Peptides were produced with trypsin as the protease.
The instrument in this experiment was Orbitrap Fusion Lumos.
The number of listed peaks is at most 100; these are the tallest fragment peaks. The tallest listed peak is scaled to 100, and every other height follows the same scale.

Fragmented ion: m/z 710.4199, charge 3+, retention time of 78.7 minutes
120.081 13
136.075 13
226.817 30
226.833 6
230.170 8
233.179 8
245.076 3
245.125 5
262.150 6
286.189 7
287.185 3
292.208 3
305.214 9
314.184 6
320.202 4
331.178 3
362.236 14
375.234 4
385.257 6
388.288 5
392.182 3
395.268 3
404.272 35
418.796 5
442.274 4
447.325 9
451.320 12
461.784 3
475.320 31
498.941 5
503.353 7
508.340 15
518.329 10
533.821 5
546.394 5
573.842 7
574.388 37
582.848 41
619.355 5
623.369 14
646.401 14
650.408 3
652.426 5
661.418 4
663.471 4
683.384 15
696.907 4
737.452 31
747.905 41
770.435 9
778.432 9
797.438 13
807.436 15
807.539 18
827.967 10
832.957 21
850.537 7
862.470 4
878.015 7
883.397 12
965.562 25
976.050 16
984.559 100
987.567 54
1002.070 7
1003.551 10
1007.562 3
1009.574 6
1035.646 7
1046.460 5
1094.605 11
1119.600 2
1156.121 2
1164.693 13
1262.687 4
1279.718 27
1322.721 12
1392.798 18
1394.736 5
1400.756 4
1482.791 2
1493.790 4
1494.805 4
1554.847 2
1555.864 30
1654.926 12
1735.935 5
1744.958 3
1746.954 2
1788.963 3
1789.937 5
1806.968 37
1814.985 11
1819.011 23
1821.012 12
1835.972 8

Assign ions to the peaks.
y2 at 262.150 | y3 at 375.234 | y4 at 807.539 | y4++ at 404.272 | y5++ at 461.784 | y6 at 1035.646 | y6++ at 518.329 | y7 at 1164.693 | y7++ at 582.848 | y8 at 1279.718 | y9 at 1392.798 | y9++ at 696.907 | y10 at 1555.864 | y10++ at 778.432 | y11 at 1654.926 | y11++ at 827.967 | b1 at 362.236 | b2 at 475.320 | b3 at 574.388 | b4 at 737.452 | b5 at 850.537 | b6 at 965.562 | b7 at 1094.605 | b9 at 1322.721 | b10++ at 878.015 | y2-NH3 at 245.125 | y4-H2O++ at 395.268 | y7-H2O++ at 573.842 | y8-NH3 at 1262.687 | a2 at 447.325 | a3 at 546.394 | internal-DE at 245.076 | internal-YID at 392.182 | internal-IDK(+304.21) at 661.418 | imm. Y at 136.075 | tag ion at 305.214

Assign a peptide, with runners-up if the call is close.
(+304.21)-GIVYIDEIDK(+304.21)ISR (99%)

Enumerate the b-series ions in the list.
b1, b2, b3, b4, b5, b6, b7, b9 and b10.